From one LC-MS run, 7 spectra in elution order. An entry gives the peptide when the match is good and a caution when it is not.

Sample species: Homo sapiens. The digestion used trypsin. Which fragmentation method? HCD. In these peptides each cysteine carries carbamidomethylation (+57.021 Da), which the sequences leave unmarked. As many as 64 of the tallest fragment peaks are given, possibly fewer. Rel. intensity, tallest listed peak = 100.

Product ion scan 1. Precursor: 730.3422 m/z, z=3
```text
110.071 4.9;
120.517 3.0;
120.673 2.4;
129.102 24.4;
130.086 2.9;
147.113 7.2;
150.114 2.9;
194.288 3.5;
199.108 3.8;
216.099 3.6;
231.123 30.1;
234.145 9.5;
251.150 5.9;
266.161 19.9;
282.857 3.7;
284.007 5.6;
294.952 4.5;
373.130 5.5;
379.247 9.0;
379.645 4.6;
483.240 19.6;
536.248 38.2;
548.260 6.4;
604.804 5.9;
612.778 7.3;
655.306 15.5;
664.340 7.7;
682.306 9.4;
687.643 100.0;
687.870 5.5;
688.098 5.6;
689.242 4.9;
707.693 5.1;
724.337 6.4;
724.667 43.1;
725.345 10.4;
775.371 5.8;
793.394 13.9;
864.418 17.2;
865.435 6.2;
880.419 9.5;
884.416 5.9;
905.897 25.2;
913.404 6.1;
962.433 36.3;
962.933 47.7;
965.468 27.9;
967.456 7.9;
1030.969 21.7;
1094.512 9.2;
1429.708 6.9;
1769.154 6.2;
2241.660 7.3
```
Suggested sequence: KHLENEESQETAEKGGGMSK
Posterior probability: 99%
PTMs: none; Bonds covered: 14 of 19; Neutral mass: 2188.005 Da
Peaks accounted for: 110.071 imm H; 129.102 y1-18; 130.086 y1-17; 147.113 y1; 216.099 internal SQ; 234.145 y2; 251.150 internal HL; 266.161 b2; 379.247 b3; 483.240 y10^2+; 536.248 y6; 548.260 b9^2+; 612.778 b10^2+; 655.306 y13^2+; 664.340 y7; 687.643 y19^3+; 724.337 prec-18^3+; 724.667 prec-17^3+; 775.371 y8-18; 793.394 y8; 864.418 y9; 880.419 b7; 884.416 b16^2+; 905.897 y17^2+; 962.433 y18^2+; 962.933 y18^2+ iso1; 965.468 y10; 967.456 b8; 1030.969 y19^2+; 1094.512 y11

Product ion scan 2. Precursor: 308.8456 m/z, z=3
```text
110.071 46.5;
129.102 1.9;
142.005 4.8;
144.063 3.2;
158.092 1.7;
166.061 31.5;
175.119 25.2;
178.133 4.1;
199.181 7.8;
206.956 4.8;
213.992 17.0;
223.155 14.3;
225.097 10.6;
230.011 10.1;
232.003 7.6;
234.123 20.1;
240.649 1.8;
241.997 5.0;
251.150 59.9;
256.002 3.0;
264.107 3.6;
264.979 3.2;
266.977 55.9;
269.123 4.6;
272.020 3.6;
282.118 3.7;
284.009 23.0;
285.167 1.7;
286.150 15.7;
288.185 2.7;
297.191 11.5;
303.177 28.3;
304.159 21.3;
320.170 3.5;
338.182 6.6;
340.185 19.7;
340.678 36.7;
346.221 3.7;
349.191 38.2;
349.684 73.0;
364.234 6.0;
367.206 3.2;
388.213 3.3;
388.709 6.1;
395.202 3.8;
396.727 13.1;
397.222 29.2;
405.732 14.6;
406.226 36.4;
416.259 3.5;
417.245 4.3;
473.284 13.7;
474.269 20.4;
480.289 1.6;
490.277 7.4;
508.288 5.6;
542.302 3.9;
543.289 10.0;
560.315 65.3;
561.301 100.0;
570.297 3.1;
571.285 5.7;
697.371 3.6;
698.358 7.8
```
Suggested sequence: LIHSGIQ[+0.9840]R
Posterior probability: 80%
Lower-ranked matches: LIHSGIQR as its M+1 isotope (15%)
Neutral mass: 923.515 Da
Peaks accounted for for the first candidate: 110.071 imm H; 158.092 y1-17; 175.119 y1; 199.181 a2; 223.155 internal IH-28; 225.097 internal HS; 251.150 internal IH; 264.107 internal HSG-18; 282.118 internal HSG; 286.150 y2-18; 304.159 y2; 320.170 internal IHS-18; 338.182 internal IHS; 340.678 y6-18^2+; 346.221 b3-18; 349.684 y6^2+; 364.234 b3; 395.202 internal IHSG; 397.222 y7-18^2+; 406.226 y7^2+; 417.245 y3; 474.269 y4; 480.289 a5; 490.277 b5-18; 508.288 b5; 543.289 y5-18; 561.301 y5; 698.358 y6

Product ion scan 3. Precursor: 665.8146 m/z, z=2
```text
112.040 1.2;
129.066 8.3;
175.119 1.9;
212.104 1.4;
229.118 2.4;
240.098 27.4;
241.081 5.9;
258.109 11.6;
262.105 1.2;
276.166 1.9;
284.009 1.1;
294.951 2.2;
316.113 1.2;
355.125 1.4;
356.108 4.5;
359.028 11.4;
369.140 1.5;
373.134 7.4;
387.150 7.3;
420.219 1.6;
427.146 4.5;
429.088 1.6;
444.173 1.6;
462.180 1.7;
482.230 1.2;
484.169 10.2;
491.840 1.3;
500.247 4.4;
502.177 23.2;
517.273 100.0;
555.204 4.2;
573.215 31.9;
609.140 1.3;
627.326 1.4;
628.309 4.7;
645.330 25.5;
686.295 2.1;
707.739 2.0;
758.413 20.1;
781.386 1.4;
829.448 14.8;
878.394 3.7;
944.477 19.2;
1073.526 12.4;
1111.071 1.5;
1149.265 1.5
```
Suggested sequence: [+42.0106]-SQEDALQPGSTR
Posterior probability: 99%
PTMs: acetylation on the N-terminus; Bonds covered: 9 of 11; Neutral mass: 1329.615 Da
Peaks accounted for: 175.119 y1; 240.098 b2-18; 241.081 b2-17; 258.109 b2; 276.166 y2; 316.113 internal EDA; 355.125 internal QED-18; 369.140 b3-18; 373.134 internal QED; 387.150 b3; 420.219 y4; 444.173 internal QEDA; 484.169 b4-18; 500.247 y5-17; 502.177 b4; 517.273 y5; 555.204 b5-18; 573.215 b5; 627.326 y6-18; 628.309 y6-17; 645.330 y6; 686.295 b6; 758.413 y7; 829.448 y8; 944.477 y9; 1073.526 y10

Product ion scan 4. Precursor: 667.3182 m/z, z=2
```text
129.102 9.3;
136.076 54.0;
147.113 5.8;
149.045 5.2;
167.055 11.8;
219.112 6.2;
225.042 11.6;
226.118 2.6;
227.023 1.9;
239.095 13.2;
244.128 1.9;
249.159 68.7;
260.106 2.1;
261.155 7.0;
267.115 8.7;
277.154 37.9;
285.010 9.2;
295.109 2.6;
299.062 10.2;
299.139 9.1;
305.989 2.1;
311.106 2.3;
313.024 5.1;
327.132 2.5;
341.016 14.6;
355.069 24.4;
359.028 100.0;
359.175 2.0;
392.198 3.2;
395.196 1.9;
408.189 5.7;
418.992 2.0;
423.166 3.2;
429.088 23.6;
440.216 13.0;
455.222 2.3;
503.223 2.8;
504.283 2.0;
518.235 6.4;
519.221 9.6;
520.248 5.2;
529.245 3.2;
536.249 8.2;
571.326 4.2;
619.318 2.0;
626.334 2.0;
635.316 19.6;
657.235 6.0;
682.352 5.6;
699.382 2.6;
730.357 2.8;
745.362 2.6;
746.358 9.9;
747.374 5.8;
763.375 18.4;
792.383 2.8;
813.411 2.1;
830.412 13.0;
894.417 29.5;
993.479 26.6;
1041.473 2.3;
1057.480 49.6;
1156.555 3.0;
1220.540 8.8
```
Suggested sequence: IYYMQVQM[+15.9949]NK
Posterior probability: 99%
PTMs: oxidation on M8; Bonds covered: 9 of 9; Neutral mass: 1332.622 Da
Peaks accounted for: 129.102 y1-18; 136.076 imm Y; 147.113 y1; 244.128 y2-17; 249.159 a2; 260.106 internal MQ; 261.155 y2; 267.115 internal YM-28; 277.154 b2; 295.109 internal YM; 299.139 internal YY-28; 327.132 internal YY; 359.175 internal MQV; 408.189 y3; 423.166 internal YMQ; 440.216 b3; 518.235 y4-18; 519.221 y4-17; 529.245 y8^2+; 536.249 y4; 635.316 y5; 699.382 y6-64; 763.375 y6; 830.412 y7-64; 894.417 y7; 993.479 y8-64; 1057.480 y8; 1220.540 y9

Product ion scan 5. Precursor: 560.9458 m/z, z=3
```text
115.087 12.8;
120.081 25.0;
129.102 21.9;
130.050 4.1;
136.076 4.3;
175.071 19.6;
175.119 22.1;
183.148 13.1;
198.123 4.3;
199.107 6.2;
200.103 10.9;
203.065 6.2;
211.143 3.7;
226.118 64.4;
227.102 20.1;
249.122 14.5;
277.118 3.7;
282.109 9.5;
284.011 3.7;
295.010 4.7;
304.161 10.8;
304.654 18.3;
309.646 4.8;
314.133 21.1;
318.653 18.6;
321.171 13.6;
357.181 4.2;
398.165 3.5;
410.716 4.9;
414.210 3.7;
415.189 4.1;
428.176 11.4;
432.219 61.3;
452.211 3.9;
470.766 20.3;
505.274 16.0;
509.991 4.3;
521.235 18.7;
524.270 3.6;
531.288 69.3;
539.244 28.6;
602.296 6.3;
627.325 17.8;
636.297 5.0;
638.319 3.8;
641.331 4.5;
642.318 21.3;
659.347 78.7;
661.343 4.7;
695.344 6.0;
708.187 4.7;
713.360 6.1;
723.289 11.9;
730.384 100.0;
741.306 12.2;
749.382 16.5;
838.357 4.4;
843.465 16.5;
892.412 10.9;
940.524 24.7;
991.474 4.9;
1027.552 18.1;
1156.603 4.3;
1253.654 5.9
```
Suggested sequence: DSPQPQ[+0.9840]SPLAQVQER
Posterior probability: 99%
PTMs: deamidation on Q6; Bonds covered: 12 of 14; Neutral mass: 1679.816 Da
Peaks accounted for: 175.071 a2; 175.119 y1; 183.148 internal PL-28; 198.123 internal PQ-28; 199.107 internal PQ[+0.9840]-28; 200.103 internal AQ; 203.065 b2; 211.143 internal PL; 226.118 internal PQ; 227.102 internal PQ[+0.9840]; 282.109 b3-18; 304.161 y2; 314.133 internal PQ[+0.9840]S; 321.171 y5-18^2+; 357.181 y6-17^2+; 414.210 y3-18; 415.189 y3-17; 428.176 b4; 432.219 y3; 452.211 internal PQPQ[+0.9840]; 470.766 y8^2+; 505.274 y9-18^2+; 524.270 internal PQ[+0.9840]SPL; 531.288 y4; 539.244 internal PQPQ[+0.9840]S; 627.325 y11^2+; 636.297 internal PQPQ[+0.9840]SP; 641.331 y5-18; 642.318 y5-17; 659.347 y5; 713.360 y6-17; 723.289 b7-18; 730.384 y6; 741.306 b7; 838.357 b8; 843.465 y7; 940.524 y8; 1027.552 y9; 1156.603 y10; 1253.654 y11

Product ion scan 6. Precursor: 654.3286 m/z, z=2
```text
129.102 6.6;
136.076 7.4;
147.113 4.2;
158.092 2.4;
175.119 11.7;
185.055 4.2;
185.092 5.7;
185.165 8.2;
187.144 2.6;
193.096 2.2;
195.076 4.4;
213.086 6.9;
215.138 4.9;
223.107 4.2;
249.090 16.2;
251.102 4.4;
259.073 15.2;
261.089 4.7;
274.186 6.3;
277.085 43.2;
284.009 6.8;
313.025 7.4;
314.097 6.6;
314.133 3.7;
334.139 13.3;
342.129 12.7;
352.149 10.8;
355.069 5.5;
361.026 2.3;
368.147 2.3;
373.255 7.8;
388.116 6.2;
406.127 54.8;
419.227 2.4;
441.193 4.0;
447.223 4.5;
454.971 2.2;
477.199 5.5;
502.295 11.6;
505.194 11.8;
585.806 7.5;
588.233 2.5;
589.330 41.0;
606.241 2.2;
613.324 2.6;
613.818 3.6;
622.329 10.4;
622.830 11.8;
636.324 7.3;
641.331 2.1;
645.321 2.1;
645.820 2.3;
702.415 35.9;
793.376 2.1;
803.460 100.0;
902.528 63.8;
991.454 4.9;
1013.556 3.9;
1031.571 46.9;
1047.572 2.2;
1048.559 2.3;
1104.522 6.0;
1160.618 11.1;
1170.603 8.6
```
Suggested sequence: M[+15.9949]EEVTLSEVVR
Posterior probability: 99%
PTMs: oxidation on M1; Bonds covered: 10 of 10; Neutral mass: 1306.643 Da
Peaks accounted for: 158.092 y1-17; 175.119 y1; 187.144 internal TL-28; 213.086 b2-64; 215.138 internal TL; 249.090 a2; 259.073 b2-18; 274.186 y2; 277.085 b2; 342.129 b3-64; 373.255 y3; 388.116 b3-18; 406.127 b3; 441.193 b4-64; 477.199 a4; 502.295 y4; 505.194 b4; 588.233 b5-18; 589.330 y5; 606.241 b5; 622.329 prec-64^2+; 622.830 prec-64^2+ iso1; 645.321 prec-18^2+; 645.820 prec-17^2+; 702.415 y6; 803.460 y7; 902.528 y8; 1013.556 y9-18; 1031.571 y9; 1160.618 y10

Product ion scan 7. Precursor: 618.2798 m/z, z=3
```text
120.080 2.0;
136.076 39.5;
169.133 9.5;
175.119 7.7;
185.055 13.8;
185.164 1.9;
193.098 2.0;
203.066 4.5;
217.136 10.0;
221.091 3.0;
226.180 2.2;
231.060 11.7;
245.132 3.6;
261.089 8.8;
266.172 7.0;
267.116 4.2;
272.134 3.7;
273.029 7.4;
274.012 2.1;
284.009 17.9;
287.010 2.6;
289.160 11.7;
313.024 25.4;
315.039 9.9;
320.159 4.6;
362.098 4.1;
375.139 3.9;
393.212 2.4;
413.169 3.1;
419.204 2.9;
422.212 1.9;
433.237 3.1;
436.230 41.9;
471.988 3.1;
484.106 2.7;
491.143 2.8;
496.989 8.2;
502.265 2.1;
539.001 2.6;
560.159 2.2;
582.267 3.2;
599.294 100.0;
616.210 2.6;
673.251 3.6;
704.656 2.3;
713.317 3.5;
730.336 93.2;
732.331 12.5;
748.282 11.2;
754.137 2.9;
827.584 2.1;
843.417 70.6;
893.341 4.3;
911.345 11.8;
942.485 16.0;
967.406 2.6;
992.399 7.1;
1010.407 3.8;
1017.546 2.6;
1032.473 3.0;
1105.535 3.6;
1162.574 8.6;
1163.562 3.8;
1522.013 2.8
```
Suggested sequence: DDMESLGYVLMYFNR
Posterior probability: 99%
PTMs: none; Bonds covered: 12 of 14; Neutral mass: 1851.818 Da
Peaks accounted for: 120.080 imm F; 136.076 imm Y; 175.119 y1; 193.098 internal GY-28; 203.066 a2; 217.136 internal LM-28; 221.091 internal GY; 231.060 b2; 245.132 internal LM; 261.089 internal ME; 272.134 y2-17; 289.160 y2; 320.159 internal GYV; 362.098 b3; 419.204 y3-17; 422.212 y6^2+; 436.230 y3; 491.143 b4; 560.159 b5-18; 582.267 y4-17; 599.294 y4; 673.251 b6-18; 730.336 y5; 748.282 b7; 843.417 y6; 893.341 b8-18; 911.345 b8; 942.485 y7; 992.399 b9-18; 1010.407 b9; 1162.574 y9